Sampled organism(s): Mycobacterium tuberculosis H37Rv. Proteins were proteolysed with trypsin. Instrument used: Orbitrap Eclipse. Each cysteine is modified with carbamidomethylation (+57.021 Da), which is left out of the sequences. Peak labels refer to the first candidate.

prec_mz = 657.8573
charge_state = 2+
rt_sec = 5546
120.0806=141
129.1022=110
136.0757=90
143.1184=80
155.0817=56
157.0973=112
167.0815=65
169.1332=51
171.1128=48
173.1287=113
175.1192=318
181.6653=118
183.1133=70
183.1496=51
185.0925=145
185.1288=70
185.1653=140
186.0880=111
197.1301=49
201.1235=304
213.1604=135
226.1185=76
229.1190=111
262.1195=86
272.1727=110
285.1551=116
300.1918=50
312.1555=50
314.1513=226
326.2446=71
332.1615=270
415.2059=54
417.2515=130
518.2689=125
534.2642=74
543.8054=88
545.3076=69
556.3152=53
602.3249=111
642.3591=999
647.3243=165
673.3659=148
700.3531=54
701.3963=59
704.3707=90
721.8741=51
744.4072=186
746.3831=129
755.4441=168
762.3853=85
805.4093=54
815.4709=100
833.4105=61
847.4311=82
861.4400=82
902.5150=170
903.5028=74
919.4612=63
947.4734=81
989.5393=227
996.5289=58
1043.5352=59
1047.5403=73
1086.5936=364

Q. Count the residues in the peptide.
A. Residues: 12.

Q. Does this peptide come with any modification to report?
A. Negative.

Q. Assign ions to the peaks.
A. 120.0806: immonium F; 175.1192: y1; 201.1235: a2; 229.1190: b2; 314.1513: internal PSF-H2O; 332.1615: internal PSF; 543.8054: y10^2; 545.3076: y5; 642.3591: y6; 673.3659: b6; 755.4441: y7; 902.5150: y8; 989.5393: y9; 1086.5936: y10

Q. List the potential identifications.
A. VEPSFLPGVVDR
P(correct): 99%
Looks chimeric with: ANVIDVSPESLTVEATGNR (3+, m/z 658.00): 186.0880: b2; 285.1551: b3; 518.2689: y5; 746.3831: y7; 847.4311: y8; 1047.5403: y10